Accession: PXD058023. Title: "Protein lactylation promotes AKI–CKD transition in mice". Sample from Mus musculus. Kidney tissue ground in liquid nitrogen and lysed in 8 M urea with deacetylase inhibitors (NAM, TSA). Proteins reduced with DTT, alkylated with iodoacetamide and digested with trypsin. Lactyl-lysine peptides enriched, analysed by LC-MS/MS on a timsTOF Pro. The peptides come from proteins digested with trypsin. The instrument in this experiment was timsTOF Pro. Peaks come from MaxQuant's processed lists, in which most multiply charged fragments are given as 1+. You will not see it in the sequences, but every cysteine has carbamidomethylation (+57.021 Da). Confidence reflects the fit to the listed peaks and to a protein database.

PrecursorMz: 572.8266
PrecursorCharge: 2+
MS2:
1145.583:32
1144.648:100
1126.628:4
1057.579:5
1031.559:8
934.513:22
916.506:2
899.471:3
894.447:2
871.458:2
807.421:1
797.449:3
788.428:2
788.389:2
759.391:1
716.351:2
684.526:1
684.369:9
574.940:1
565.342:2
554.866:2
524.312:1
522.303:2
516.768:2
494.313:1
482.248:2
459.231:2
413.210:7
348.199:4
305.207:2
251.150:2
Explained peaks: b3 348.199, y3 413.210, int. HLGK[hydroxyisobutyryl] 522.303, y5 684.369, y6 797.449, y7-H2O 916.506, y7 934.513, y8 1031.559, parent 1144.648
Best hit: LPHLGK[hydroxyisobutyryl]HEK, 85%; else something else, 15%
Molecular formula: C52H85N15O14
Theoretical neutral mass: 1143.6400 Da
Share of listed intensity explained: 68%
Bond coverage: 5 of 8
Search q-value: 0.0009
Protein match: Creatine kinase B-type (Ckb, Q04447)
Order taken from the database: G5-K6, H7-K9